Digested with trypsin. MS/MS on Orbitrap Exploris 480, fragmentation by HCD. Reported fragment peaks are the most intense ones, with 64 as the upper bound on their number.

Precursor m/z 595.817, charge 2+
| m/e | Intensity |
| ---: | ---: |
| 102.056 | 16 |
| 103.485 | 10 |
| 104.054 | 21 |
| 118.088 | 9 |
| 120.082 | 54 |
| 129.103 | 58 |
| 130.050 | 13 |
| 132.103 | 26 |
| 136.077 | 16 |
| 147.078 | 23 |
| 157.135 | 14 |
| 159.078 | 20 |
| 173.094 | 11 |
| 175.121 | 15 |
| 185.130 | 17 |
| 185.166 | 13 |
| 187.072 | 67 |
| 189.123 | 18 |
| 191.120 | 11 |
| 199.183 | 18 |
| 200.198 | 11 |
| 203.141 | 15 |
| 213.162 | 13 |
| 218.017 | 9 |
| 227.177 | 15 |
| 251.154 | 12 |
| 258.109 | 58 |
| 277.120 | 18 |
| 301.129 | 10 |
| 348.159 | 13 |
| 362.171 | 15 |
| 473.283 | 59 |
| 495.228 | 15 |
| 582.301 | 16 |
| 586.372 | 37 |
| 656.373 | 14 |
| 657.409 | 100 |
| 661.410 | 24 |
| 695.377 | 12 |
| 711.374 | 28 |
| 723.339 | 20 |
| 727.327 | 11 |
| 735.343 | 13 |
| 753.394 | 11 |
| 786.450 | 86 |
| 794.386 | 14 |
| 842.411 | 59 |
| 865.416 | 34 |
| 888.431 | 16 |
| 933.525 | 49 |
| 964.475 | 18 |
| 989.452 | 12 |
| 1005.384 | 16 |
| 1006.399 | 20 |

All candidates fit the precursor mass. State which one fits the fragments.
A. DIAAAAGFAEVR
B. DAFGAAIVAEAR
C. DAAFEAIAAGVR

The peptide is DAAFEAIAAGVR (C). How many b and y ions does each candidate match? 1 for A, 2 for B and 8 for C.

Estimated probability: 99%
Fragment assignments: imm E at 102.056, imm F at 120.082, int AI-CO at 157.135, a2+ at 159.078, y1+ at 175.121, int AI at 185.130, b2+ at 187.072, b3+ at 258.109, int FE at 277.120, int AFE at 348.159, y5+ at 473.283, y6+ at 586.372, y7+ at 657.409, y8+ at 786.450, b9-H2O+ at 842.411, y9+ at 933.525